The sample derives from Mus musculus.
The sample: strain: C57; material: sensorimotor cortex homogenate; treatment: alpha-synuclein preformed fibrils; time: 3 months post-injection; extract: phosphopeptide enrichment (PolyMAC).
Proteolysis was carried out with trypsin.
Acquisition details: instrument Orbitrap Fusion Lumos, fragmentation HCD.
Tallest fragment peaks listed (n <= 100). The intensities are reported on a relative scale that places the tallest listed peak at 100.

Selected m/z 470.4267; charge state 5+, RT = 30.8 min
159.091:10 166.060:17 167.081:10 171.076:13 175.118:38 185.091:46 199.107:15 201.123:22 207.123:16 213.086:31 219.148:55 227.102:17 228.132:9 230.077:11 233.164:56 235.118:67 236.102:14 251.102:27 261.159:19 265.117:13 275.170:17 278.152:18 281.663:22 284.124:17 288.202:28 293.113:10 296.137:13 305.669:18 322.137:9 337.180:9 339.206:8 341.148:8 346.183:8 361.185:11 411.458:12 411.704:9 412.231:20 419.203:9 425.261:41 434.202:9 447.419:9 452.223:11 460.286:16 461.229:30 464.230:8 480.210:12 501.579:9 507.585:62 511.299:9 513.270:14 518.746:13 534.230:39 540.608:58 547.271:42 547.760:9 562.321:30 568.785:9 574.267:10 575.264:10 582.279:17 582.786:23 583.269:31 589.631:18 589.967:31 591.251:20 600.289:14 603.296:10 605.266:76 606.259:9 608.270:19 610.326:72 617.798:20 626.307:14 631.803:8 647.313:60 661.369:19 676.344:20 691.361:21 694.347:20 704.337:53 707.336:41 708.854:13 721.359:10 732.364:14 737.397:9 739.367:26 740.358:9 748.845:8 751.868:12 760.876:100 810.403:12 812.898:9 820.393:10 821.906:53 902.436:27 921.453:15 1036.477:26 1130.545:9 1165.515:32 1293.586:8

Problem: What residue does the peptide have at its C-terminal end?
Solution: K = lysine.

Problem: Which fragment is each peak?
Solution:
275.170 → y3
412.231 → y4
513.270 → y5
610.326 → y6
305.669 → y6++
739.367 → y7
902.436 → y8
1130.545 → y10
708.854 → y13++
821.906 → y15++
626.307 → y17+++
447.419 → y21^5
213.086 → b2
284.124 → b3
341.148 → b4
201.123 → y2-NH3
721.359 → y7-H2O
361.185 → y7-H2O++
812.898 → y15-H2O++
185.091 → a2

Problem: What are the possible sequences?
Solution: DPAGMPHPETGKDLYEPTHGAK - very strong, 99%
Likely also present: IFVGGIKEDTEEHHLR/4 at m/z 470.75, with y1 175.118, b2 261.159, y2 288.202, y3 425.261, y4 562.321, y5 691.361, y7 921.453, y8 1036.477, y9 1165.515